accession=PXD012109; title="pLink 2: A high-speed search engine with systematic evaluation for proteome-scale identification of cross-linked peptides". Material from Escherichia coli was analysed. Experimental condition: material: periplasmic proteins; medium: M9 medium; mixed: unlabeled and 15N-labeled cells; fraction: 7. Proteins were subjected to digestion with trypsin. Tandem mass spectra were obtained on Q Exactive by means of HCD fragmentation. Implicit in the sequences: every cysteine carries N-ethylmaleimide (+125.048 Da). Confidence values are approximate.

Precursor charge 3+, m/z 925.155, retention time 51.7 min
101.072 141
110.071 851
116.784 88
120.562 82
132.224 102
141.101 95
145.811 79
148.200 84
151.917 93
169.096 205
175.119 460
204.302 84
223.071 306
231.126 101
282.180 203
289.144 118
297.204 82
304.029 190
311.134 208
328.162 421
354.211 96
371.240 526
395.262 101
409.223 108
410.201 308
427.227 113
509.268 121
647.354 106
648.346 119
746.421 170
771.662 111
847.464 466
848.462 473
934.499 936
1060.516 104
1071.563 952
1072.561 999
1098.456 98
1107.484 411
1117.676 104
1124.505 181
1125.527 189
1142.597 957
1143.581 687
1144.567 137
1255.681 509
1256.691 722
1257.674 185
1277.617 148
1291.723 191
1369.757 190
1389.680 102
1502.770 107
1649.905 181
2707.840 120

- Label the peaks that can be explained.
  175.119 -> y1; 371.240 -> y3; 647.354 -> y5; 746.421 -> y6; 847.464 -> y7; 934.499 -> y8; 1071.563 -> y9; 1142.597 -> y10; 1255.681 -> y11; 328.162 -> b3; 427.227 -> b4; 1124.505 -> b10; 354.211 -> y3-NH3; 311.134 -> b3-NH3; 409.223 -> b4-H2O; 410.201 -> b4-NH3; 509.268 -> b5-NH3; 1060.516 -> b10-CH4SO; 1107.484 -> b10-NH3; 101.072 -> a1; 141.101 -> int(AP-CO); 169.096 -> int(AP); 282.180 -> int(PAL); 395.262 -> int(PALI); 110.071 -> imm(H); 848.462 -> y7 M+1; 1072.561 -> y9 M+1; 1256.691 -> y11 M+1

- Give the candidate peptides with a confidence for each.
  1. QAQVVM[Oxidation]HDQAPALIIAHSTVFEPVR [near certain]

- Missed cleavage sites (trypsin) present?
  None present.

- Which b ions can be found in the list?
  b3, b4 and b10.

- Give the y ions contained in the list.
  y1, y3, y5, y6, y7, y8, y9, y10 and y11.